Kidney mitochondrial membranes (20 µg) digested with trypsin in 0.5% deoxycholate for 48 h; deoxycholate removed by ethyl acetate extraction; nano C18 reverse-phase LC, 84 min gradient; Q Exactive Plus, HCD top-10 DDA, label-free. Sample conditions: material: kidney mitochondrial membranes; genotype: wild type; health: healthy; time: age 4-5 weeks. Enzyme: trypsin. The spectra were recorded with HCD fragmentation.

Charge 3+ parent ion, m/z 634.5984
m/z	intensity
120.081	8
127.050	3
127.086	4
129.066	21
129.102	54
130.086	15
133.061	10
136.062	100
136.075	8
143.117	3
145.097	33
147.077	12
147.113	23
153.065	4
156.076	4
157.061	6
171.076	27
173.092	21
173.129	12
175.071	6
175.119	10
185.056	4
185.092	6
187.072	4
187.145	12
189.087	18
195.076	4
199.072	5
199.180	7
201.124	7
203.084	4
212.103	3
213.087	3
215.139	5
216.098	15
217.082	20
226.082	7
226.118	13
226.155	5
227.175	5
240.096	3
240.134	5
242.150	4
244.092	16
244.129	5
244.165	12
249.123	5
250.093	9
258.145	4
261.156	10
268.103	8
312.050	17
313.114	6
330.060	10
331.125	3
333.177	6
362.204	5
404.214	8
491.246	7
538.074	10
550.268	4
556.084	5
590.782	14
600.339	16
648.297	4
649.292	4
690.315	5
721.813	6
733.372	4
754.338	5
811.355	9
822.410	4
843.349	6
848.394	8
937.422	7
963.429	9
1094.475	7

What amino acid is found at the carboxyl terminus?
Lysine [K].

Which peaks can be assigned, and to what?
147.113 y1 +K, 261.156 y2 +N, 362.204 y3 +T, 491.246 y4 +E, 937.422 y8, 590.782 y10(2+) +SR, 648.297 y11(2+) +D, 721.813 y12(2+) +M(ox), 843.349 y14(2+) +NE, 217.082 b2 +TD, 331.125 b3 +N, 129.102 y1-H2O, 130.086 y1-NH3, 244.129 y2-NH3, 173.092 y3-NH3(2+), 811.355 y14-CH4SO(2+), 199.072 b2-H2O, 313.114 b3-H2O, 189.087 a2, 120.081 immonium F

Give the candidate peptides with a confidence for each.
TDNEM(ox)DSRPSFDETNK
Match probability: 99%